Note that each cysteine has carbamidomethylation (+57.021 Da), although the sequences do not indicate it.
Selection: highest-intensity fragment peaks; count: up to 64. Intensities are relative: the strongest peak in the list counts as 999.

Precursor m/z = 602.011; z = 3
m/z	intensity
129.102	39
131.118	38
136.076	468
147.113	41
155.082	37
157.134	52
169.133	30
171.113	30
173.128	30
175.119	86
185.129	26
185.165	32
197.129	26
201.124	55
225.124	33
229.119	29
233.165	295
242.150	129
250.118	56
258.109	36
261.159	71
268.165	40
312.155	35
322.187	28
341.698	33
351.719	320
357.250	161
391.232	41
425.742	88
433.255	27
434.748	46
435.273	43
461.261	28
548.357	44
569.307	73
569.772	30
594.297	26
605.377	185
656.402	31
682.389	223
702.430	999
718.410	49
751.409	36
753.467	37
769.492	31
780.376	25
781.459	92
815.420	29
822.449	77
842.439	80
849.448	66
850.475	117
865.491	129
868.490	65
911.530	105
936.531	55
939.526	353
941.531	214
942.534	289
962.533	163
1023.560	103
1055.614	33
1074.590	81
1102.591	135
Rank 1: TDRPVLVSAYPGLLFR (0.99)
PTMs: none
Calculated mass: 1803.0043 Da
Matched intensity: 70%
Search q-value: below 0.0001
Matched peaks: 136.076: immonium Y, 155.082: internal-PG, 169.133: internal-PV-CO, 171.113: internal-GL, 175.119: y1, 197.129: internal-PV, 233.165: internal-LF-CO, 261.159: internal-LF, 268.165: internal-PGL, 322.187: y2, 341.698: b6^2+, 351.719: y6^2+, 391.232: b7^2+, 425.742: b8-H2O^2+, 433.255: y7^2+, 434.748: b8^2+, 435.273: y3, 461.261: b9-H2O^2+, 548.357: y4, 569.307: b5, 605.377: y5, 682.389: b6, 702.430: y6, 753.467: a7, 781.459: b7, 850.475: b8-H2O, 865.491: y7, 868.490: b8, 911.530: a9, 936.531: y8, 939.526: b9, 1023.560: y9, 1074.590: a10, 1102.591: b10

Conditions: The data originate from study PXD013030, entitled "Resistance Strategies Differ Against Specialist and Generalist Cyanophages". Conditions of this sample: organism: Synechococcus; treatment: cyanophage infection. The protein sample was treated with trypsin for digestion. Data were collected with HCD fragmentation on Q Exactive.